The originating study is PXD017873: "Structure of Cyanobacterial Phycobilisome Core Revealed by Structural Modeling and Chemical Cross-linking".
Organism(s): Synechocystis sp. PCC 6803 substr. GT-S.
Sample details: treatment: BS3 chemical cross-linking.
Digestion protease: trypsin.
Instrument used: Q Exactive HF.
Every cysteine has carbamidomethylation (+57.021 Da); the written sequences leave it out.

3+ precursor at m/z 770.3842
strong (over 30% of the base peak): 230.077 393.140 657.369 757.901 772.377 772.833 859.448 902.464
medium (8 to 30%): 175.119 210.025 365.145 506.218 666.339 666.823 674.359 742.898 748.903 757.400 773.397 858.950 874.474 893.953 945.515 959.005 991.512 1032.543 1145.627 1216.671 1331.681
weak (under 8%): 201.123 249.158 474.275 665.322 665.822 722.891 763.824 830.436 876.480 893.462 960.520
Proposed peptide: [+43.0058]-GEYLSGSQLDALSATVAEGNKR (0.85)
Monoisotopic mass: 2308.1295 Da | Backbone bonds with an ion: 15 of 21 | Stretches of unproven order: G1-E2, S7-Q8, T15-V16, A17-E18, G19-K21
Identified fragments: 175.119: y1, 201.123: int. LS, 230.077: b2, 365.145: a3, 393.140: b3, 474.275: y4, 674.359: y6, 722.891: y14++, 830.436: y16++, 858.950: y17++, 859.448: y17++ isotope, 874.474: y8, 893.462: y18-H2O++, 893.953: y18-NH3++, 902.464: y18++, 945.515: y9, 959.005: y19++, 1032.543: y10, 1145.627: y11, 1216.671: y12, 1331.681: y13